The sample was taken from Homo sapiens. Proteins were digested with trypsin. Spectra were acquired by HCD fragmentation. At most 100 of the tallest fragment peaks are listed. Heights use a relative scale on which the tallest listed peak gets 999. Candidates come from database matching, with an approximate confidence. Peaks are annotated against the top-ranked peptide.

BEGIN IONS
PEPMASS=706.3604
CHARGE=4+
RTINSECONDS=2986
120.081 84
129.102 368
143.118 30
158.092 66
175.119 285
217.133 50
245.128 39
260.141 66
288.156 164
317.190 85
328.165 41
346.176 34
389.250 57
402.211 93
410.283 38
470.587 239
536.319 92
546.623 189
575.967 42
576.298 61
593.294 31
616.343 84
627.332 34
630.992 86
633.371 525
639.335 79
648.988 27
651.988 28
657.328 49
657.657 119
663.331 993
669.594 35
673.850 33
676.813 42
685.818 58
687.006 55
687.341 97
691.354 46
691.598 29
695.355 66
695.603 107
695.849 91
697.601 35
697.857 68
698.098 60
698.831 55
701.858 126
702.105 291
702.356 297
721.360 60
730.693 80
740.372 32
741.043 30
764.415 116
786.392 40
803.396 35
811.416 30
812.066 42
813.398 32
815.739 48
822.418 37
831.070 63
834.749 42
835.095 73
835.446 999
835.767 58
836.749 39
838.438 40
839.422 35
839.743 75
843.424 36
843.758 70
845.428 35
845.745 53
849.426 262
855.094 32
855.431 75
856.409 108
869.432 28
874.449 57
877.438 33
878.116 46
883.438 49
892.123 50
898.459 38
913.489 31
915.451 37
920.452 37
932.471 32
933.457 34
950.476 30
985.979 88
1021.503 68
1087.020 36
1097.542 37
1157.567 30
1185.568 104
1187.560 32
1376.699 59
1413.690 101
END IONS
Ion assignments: 120.08 is immonium F | 158.09 is y1-NH3+ | 175.12 is y1+ | 217.13 is internal-PF-CO | 245.13 is internal-PF | 260.14 is b2+ | 317.19 is y5++ | 328.17 is internal-PFT-H2O | 346.18 is internal-PFT | 389.25 is y3+ | 470.59 is y11+++ | 536.32 is y4+ | 546.62 is y13+++ | 575.97 is b14+++ | 576.30 is b14+++ 13C | 593.29 is b10++ | 616.34 is y5-NH3+ | 627.33 is y10++ | 633.37 is y5+ | 663.33 is b16+++ | 687.01 is b17+++ | 687.34 is b17+++ 13C | 698.83 is b12-NH3++ | 701.86 is p-H2O++++ | 702.11 is p-NH3++++ | 702.36 is p-NH3++++ 13C | 730.69 is b18+++ | 740.37 is y18+++ | 764.42 is y6+ | 812.07 is b20+++ | 822.42 is b7+ | 835.45 is y7+ | 845.75 is b21+++ | 855.09 is y21+++ | 855.43 is y21+++ 13C | 883.44 is b22+++ | 932.47 is y8-H2O+ | 933.46 is y8-NH3+ | 950.48 is y8+ | 985.98 is b16-NH3++ | 1021.50 is b17-NH3++ | 1087.02 is b18-NH3++ | 1097.54 is y9+ | 1157.57 is a10+ | 1185.57 is b10+ | 1413.69 is b12+
Sequence: MKTSRAFFSEVERRFDAMPFTLR
Assignment confidence: 99%
Modifications: none
Formula: C126H196N36O34S2
Theoretical neutral mass: 2821.4156 Da
Matched intensity: 64%
Cleavages seen: 15 of 22
Taxon: Homo sapiens
Residues whose order the peaks leave open: M1-K2, T3-R5, A6-F7, F8-E10, V11-E12